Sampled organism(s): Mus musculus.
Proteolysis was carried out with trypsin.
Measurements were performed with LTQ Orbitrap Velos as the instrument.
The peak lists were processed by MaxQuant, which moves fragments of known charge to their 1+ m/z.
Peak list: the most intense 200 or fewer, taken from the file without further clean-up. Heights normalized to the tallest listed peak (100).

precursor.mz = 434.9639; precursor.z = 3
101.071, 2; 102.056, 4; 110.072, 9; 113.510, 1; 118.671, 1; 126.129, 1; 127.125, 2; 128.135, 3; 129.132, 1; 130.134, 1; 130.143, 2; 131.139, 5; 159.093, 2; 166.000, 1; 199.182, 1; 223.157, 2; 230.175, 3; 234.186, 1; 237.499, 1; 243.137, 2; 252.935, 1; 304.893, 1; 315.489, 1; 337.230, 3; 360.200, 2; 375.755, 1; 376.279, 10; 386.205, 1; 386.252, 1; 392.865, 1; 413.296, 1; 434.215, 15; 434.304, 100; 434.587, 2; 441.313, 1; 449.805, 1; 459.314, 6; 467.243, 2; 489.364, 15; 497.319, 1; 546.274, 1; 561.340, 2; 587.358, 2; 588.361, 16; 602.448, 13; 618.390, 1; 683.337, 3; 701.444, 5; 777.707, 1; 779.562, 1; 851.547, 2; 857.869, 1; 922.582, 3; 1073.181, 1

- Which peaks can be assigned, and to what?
  102.06 = imm E, 126.13 = reporter, 127.13 = reporter, 128.14 = reporter, 129.13 = reporter, 130.13 = reporter, 130.14 = reporter, 131.14 = reporter, 243.14 = EI internal, 376.28 = y1, 459.31 = b2, 489.36 = y2, 588.36 = b3, 602.45 = y3, 701.44 = b4

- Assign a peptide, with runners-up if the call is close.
  TK[TMT6plex]EILLK[TMT6plex] (prob. 0.98)